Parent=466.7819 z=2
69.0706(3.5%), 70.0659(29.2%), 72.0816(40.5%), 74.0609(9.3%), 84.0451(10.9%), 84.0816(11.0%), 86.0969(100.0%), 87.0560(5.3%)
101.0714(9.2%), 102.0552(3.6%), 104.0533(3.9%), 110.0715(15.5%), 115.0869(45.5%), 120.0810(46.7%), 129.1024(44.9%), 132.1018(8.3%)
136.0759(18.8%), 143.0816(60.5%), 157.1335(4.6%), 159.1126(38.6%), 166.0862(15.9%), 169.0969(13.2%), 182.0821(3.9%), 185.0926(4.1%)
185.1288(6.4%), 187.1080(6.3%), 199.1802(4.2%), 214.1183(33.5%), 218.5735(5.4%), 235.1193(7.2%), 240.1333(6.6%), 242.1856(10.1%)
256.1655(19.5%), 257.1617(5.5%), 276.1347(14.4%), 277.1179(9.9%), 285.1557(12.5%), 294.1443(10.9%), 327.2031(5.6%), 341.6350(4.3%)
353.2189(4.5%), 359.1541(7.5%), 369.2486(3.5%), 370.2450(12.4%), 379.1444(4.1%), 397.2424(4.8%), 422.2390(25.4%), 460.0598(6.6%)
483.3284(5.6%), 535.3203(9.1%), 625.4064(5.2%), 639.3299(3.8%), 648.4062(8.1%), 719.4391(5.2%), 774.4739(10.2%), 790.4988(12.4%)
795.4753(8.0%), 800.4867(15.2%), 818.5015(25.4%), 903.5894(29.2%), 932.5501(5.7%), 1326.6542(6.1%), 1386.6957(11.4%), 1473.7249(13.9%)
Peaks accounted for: 166.0862 y1+; 422.2390 y3+; 719.4391 y6+; 818.5015 y7+; 214.1183 b2+; 327.2031 b3+; 87.0560 a1+; 932.5501 precursor+; 72.0816 immonium V; 84.0451 immonium Q-NH3; 84.0816 immonium K-NH3; 86.0969 immonium L/I; 101.0714 immonium Q; 120.0810 immonium F
Assignment: NVILAQKF
Confidence: leaning
Lower-ranked matches: NLGLQKIF - doubtful
The fragments do not clearly separate these candidates.

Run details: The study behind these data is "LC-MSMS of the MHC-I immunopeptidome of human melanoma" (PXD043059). Biological source: Homo sapiens. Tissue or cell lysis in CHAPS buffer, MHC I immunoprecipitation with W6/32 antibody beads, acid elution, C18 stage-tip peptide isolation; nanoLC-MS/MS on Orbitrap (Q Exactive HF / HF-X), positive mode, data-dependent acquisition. Sample details: extract: MHC class I immunoprecipitated peptides. These are peptides measured without any protease digest.